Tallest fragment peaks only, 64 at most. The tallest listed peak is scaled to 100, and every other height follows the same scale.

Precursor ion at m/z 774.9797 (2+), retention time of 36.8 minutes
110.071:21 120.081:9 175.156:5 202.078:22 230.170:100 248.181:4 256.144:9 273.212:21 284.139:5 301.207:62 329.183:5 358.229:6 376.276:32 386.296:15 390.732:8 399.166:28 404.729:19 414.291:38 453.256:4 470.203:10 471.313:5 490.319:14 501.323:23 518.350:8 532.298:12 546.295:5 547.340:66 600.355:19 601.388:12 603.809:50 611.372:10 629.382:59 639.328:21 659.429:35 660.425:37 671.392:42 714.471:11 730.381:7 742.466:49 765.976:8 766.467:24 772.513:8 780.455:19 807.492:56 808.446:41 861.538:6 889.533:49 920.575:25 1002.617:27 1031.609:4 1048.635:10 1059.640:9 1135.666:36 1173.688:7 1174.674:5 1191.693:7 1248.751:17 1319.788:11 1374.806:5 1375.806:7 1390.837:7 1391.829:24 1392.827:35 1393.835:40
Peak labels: 376.28: y1, 490.32: y2, 547.34: y3, 660.43: y4, 807.49: y5, 920.58: y6, 1048.64: y7, 1135.67: y8, 1248.75: y9, 301.21: b1, 414.29: b2, 501.32: b3, 629.38: b4, 742.47: b5, 889.53: b6, 1002.62: b7, 1059.64: b8, 1173.69: b9, 1031.61: y7-NH3, 611.37: b4-H2O, 273.21: a1, 386.30: a2, 601.39: a4, 714.47: a5, 861.54: a6, 765.98: precursor-H2O++, 766.47: precursor-NH3++, 329.18: int(ISQ), 120.08: Imm-F, 230.17: tag ion
Peptide call: [+229.1629]-AISQIFIGNK[+229.1629] [firm, 99%]
Precursor error: +0.5 ppm | Bonds covered: 9 of 9 | Neutral mass: 1547.945 Da | Stretches of unproven order: none

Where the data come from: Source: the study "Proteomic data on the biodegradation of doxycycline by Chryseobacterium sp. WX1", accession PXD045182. Species sampled: Chryseobacterium sp. P567. Recorded for this sample: strain: WX1; material: cells; time: 24 h; medium: doxycycline degradation medium. Digestion was done with trypsin. Note that the data were acquired on Orbitrap Exploris 480 with HCD fragmentation.